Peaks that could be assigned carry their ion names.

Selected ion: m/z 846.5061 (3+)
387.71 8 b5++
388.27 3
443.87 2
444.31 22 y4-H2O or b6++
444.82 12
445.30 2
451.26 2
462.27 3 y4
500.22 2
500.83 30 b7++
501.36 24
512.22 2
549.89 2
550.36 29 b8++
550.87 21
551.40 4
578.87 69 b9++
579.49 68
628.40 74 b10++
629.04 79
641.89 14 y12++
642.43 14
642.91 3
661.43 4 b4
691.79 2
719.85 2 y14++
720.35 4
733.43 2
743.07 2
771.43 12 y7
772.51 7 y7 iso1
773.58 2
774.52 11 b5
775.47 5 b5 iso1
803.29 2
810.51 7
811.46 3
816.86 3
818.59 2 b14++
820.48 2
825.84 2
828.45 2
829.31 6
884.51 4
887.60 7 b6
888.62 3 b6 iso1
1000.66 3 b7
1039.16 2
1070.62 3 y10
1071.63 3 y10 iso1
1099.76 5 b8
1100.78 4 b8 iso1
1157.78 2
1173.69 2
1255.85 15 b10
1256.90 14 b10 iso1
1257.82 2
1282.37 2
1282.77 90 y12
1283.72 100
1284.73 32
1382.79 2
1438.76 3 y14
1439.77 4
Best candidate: (+304.21)-ATALLLLVGVPDPAMPIVTSVR [0.99]
Calculated monoisotopic mass: 2536.4987 Da | Explained intensity: 51% | Backbone bonds with an ion: 11 of 21 | Neutral mass: 2536.496 Da | Residues whose order the peaks leave open: A1-L4, P11-D12, P13-A14, P16-V18, T19-R22

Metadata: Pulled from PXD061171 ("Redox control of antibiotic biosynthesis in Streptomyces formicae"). The analysed material came from Streptomyces formicae. Recorded for this sample: material: whole-cell biomass; medium: SFM agar; time: 5 days growth. The proteins were cleaved with trypsin. Instrument: Orbitrap Eclipse; fragmentation: CID. Low-resolution MS/MS; allow 0.5 m/z on fragment masses.